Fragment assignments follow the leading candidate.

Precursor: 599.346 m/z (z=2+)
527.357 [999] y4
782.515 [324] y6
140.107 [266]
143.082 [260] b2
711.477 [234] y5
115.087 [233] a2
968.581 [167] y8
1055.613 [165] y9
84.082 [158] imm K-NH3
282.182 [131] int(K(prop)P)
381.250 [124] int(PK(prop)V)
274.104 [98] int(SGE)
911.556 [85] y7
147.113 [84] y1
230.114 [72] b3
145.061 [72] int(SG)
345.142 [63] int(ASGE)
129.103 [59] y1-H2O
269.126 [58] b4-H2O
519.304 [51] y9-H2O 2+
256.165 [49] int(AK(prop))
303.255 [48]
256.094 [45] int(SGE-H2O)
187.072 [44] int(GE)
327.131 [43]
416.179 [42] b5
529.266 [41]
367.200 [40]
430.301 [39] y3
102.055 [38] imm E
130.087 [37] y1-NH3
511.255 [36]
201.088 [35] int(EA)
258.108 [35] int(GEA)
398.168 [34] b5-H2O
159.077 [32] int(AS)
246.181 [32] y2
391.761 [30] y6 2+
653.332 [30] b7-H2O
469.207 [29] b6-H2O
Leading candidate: AASGEAK(prop)PK(prop)VK, probability 90%
Monoisotopic mass: 1196.6765 Da
Cleavages seen: 9 of 10
Observed mass: 1196.677 Da

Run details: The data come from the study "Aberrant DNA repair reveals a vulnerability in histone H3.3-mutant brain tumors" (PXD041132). The sample is from Homo sapiens. The peptides come from proteins digested with trypsin. Acquisition details: instrument Q Exactive HF, fragmentation HCD.